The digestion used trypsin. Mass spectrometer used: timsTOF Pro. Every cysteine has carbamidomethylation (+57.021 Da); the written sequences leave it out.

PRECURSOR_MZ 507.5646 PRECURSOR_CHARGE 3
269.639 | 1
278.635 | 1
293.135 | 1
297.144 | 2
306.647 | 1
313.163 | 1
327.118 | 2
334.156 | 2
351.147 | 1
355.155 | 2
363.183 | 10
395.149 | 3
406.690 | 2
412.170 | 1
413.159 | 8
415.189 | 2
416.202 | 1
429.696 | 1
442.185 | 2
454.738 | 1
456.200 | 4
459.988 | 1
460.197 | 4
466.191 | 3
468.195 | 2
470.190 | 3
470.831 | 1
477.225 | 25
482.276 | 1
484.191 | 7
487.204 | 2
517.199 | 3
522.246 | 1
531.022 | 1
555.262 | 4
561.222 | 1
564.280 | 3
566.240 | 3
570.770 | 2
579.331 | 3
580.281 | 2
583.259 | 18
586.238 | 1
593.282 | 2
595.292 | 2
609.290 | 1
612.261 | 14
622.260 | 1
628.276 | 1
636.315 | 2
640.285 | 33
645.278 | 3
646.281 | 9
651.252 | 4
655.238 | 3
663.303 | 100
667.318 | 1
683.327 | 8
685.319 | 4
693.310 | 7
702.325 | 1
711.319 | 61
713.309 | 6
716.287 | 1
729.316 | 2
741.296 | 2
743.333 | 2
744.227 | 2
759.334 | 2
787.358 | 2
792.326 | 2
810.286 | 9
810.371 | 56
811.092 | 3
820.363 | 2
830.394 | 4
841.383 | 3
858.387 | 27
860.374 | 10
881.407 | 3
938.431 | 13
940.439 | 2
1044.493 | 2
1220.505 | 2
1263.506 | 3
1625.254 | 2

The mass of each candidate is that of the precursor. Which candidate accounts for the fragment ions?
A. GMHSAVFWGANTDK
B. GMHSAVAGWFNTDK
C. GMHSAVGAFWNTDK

Candidate C, GMHSAVGAFWNTDK. b and y ions matched: 6 for A, 8 for B and 13 for C.

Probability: 99%
Annotation:
mz,ion
663.30,y5+
711.32,b8+
810.37,y6+
640.29,b7+
858.39,b9+
477.23,y4+
583.26,b6+
938.43,y8+
363.18,y3+
646.28,y5-NH3+
683.33,a8+
413.16,b4+
693.31,b8-H2O+
484.19,b5+
460.20,y4-NH3+
555.26,a6+
830.39,a9+
456.20,a5+
395.15,b4-H2O+
517.20,internal WNTD
881.41,y7+
429.70,b9++